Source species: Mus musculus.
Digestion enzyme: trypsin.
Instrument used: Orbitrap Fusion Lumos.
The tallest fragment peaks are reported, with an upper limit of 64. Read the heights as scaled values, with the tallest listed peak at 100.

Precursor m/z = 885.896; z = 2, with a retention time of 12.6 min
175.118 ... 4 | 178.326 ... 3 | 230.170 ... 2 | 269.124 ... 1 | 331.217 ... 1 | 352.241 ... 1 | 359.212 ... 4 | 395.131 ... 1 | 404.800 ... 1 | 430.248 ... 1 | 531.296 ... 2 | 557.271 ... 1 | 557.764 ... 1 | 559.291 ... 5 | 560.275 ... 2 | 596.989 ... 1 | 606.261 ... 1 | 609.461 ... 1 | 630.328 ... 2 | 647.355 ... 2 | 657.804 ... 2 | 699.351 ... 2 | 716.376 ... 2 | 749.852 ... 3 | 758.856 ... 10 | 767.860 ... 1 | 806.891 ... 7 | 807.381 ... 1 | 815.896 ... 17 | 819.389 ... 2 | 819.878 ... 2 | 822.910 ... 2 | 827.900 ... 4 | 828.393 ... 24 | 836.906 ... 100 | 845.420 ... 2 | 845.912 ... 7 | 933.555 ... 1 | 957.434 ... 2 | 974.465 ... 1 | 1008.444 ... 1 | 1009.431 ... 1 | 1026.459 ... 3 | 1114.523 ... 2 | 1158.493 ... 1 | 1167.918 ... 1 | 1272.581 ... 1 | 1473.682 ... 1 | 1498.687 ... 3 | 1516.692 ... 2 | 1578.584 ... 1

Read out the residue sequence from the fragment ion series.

The precursor ion (m/z 885.896, charge 2+) has a neutral mass of 1769.777 Da.

y series, C-terminal end first, starting from the mass of water plus a proton (19.018):
y1 175.118: +156.100 = R
y? 560.275: +385.157 = an unread stretch
y? 716.376: +156.101 = R
y? 845.420: +129.044 = E
y? 974.465: +129.045 = E
Between the last y ion and the whole peptide (MH+): 796.32 = an unread stretch

The b ions, taken from the N-terminus, build up from a proton (1.007):
b1 359.212: +358.205 = E with the terminal +229.16
b2 430.248: +71.036 = A
b3 559.291: +129.043 = E
b4 630.328: +71.037 = A

Between the cleavages of b 630.328 and y 974.465, by the precursor mass: 167.00 = S(+79.97)

Reading, N- to C-terminus: [TMT6plex]-EAEAS[Phospho]EER[385.157 Da]R (unresolved stretches are given as masses).

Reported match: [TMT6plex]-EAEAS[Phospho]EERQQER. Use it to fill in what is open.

385.157: QQE, 385.160 by calculation
Whole peptide: calculated 1769.778 Da, measured 1769.777.

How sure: 0.99
Peak labels: 175.118 -> y1; 560.275 -> y4; 716.376 -> y5; 845.420 -> y6; 974.465 -> y7; 359.212 -> b1; 430.248 -> b2; 559.291 -> b3; 630.328 -> b4; 606.261 -> b8 2+; 1114.523 -> y9-H3PO4; 557.764 -> y9-H3PO4 2+; 657.804 -> y11-H3PO4 2+; 699.351 -> b5-H3PO4; 828.393 -> b6-H3PO4; 957.434 -> b7-H3PO4; 557.271 -> b8-H3PO4 2+; 1498.687 -> b11-H3PO4; 749.852 -> b11-H3PO4 2+; 331.217 -> a1; 531.296 -> a3; 836.906 -> prec-H3PO4 2+; 230.170 -> intact tag